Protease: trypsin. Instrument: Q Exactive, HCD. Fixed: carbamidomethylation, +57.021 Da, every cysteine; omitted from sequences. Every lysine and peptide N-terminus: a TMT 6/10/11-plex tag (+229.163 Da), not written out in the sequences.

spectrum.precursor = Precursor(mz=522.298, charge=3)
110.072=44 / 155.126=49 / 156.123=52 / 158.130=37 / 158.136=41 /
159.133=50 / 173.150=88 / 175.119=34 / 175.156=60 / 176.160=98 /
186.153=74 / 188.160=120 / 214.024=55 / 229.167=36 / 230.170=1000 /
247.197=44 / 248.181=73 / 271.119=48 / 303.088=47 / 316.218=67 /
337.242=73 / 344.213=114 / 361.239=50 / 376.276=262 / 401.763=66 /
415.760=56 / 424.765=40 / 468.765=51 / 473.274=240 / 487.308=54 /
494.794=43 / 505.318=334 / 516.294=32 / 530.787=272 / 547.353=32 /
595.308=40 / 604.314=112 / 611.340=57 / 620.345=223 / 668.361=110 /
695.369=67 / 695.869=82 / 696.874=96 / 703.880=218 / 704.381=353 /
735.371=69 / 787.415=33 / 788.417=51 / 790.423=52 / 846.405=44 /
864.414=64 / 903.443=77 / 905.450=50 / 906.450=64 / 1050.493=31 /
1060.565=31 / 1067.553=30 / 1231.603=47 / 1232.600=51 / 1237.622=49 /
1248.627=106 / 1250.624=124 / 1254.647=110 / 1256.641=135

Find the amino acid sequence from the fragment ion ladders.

Precursor m/z 522.298, charge 3+, neutral mass 1563.872 Da.

In the y series, reading runs from the C-terminus and begins at water plus a proton (19.018):
y1 376.276: +357.258 = K(+229.16)
y2 505.318: +129.042 = E
y3 620.345: +115.027 = D
y4 735.371: +115.026 = D
y5 864.414: +129.043 = E
From the last y ion up to MH+: 700.47 = maybe K(+229.16) + N, after taking off the terminal +229.16; order not shown

b series (read from the N-terminus; start 1.007, a proton):
b1 344.213: +343.206 = N with the terminal +229.16
b 1060.565: +716.352 = a gap, left open
Interval from the last b ion to the full peptide (MH+ less H2O): 486.30 = maybe E + K(+229.16); order not shown

b 344.213 plus y 864.414 differs from the neutral mass plus two protons by 357.26 = K(+229.16)

This spectrum was matched to NKEDDEK, which has a computed mass of 1563.871 Da.

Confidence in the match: 0.99
Assigned peaks: 230.170 -> intact tag; 316.218 -> a_1; 344.213 -> b_1; 376.276 -> y_1; 415.760 -> b_3²⁺; 473.274 -> b_4²⁺; 487.308 -> y_2-H2O; 505.318 -> y_2; 516.294 -> precursor-H2O³⁺; 530.787 -> b_5²⁺; 595.308 -> b_6²⁺; 611.340 -> y_6²⁺; 620.345 -> y_3; 735.371 -> y_4; 846.405 -> y_5-H2O; 864.414 -> y_5; 1060.565 -> b_5